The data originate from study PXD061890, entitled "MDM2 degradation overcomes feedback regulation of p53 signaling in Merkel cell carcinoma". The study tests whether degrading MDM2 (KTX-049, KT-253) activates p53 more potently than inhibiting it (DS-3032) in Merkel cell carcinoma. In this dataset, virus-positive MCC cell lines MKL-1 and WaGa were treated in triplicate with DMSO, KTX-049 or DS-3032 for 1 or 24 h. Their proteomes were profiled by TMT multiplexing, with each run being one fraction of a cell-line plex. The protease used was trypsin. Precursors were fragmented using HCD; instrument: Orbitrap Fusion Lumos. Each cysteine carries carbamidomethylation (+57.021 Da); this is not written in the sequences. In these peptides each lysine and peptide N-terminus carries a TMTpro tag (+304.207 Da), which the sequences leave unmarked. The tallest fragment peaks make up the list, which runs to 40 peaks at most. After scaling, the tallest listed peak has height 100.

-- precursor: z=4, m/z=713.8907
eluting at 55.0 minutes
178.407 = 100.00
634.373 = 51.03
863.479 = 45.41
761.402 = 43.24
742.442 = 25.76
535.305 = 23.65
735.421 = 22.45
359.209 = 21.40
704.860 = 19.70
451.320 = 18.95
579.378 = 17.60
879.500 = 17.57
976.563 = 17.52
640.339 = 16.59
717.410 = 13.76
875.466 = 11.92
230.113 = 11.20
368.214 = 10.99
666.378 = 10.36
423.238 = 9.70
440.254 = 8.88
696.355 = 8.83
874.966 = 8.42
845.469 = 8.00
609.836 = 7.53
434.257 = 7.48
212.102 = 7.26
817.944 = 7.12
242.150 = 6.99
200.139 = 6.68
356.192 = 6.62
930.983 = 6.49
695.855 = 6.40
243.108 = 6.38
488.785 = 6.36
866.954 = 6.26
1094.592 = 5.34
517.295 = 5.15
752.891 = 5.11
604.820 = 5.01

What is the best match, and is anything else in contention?
* ETVTQLQNIIEANSQHYQK (99%)

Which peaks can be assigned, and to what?
212.102 → internal TQ-18
230.113 → internal TQ
242.150 → internal QL
243.108 → internal QN
356.192 → internal LQN
434.257 → b1
440.254 → y4^2+
451.320 → y1
517.295 → b2-18
535.305 → b2
579.378 → y2
604.820 → y7^2+
634.373 → b3
640.339 → y8^2+
695.855 → y9-18^2+
696.355 → y9-18^2+ M+1
704.860 → y9^2+
717.410 → b4-18
735.421 → b4
742.442 → y3
752.891 → y10-17^2+
761.402 → y10^2+
817.944 → y11^2+
845.469 → b5-18
863.479 → b5
874.966 → y12^2+
875.466 → y12^2+ M+1
879.500 → y4
976.563 → b6
1094.592 → y6

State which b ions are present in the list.
b1, b2, b3, b4, b5 and b6.

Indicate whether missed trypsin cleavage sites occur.
No.

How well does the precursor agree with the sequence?
Error in ppm: +0.4 (calculated m/z 713.8904).

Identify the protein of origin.
GRIP and coiled-coil domain-containing protein 2 (GCC2, Q8IWJ2), residues 214 to 232.